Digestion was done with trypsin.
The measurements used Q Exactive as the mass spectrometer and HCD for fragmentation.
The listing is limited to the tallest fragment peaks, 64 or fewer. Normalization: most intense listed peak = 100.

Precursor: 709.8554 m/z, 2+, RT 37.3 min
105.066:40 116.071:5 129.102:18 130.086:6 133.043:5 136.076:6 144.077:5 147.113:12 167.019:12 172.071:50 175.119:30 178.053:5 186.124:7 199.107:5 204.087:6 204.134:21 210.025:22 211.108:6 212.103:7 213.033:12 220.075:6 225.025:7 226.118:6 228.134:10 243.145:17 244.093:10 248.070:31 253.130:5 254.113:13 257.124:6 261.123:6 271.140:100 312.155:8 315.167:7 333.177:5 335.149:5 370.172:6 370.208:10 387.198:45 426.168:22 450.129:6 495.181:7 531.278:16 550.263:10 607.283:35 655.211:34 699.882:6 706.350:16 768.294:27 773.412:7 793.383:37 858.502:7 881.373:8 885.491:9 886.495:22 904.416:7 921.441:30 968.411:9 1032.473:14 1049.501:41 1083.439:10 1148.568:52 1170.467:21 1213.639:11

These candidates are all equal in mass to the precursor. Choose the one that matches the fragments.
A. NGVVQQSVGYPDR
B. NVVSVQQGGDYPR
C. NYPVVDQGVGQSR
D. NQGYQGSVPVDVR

Best fit: A

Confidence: almost certain, 99%
Peaks accounted for:
136.076,imm. Y
144.077,a(2)
172.071,b(2)
175.119,y(1)
228.134,internal VQ
243.145,a(3)
253.130,b(3)-18
254.113,b(3)-17
257.124,internal QQ
261.123,internal YP
271.140,b(3)
315.167,internal QSV
370.172,y(3)-17
370.208,b(4)
387.198,y(3)
550.263,y(4)
607.283,y(5)
706.350,y(6)
793.383,y(7)
904.416,y(8)-17
921.441,y(8)
1032.473,y(9)-17
1049.501,y(9)
1148.568,y(10)